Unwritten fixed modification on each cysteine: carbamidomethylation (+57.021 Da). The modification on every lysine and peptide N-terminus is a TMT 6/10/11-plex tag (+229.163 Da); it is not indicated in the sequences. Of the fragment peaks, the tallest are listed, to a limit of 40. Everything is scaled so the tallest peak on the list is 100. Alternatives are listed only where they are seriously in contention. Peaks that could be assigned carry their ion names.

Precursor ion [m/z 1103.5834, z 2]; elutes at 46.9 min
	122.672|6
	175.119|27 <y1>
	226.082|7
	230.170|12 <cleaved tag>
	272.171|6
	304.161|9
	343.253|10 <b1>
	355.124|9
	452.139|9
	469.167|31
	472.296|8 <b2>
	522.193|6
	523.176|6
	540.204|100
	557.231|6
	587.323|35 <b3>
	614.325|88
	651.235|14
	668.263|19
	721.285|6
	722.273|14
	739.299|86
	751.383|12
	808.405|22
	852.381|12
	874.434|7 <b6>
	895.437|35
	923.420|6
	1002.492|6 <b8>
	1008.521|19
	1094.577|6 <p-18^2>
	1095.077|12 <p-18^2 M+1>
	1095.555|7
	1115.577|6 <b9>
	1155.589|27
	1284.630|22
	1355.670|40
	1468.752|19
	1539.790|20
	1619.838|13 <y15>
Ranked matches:
  LEDGTEGAIFLQNAETIR - 0.90
Modifications: only the fixed ones; Formula: C93[13C]4H157N24[15N]O33; Theoretical neutral mass: 2205.1480 Da; Precursor mass error: +1.9 ppm; Backbone bonds with an ion: 7 of 17; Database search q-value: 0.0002

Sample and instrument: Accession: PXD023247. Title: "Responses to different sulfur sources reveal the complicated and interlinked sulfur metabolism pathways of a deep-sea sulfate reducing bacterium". The sample analysed here came from Oceanidesulfovibrio marinus. Sample details: run type: fraction series; strain: CS1; material: cells. Protease used: trypsin. Fragmentation: HCD; instrument: Q Exactive Plus.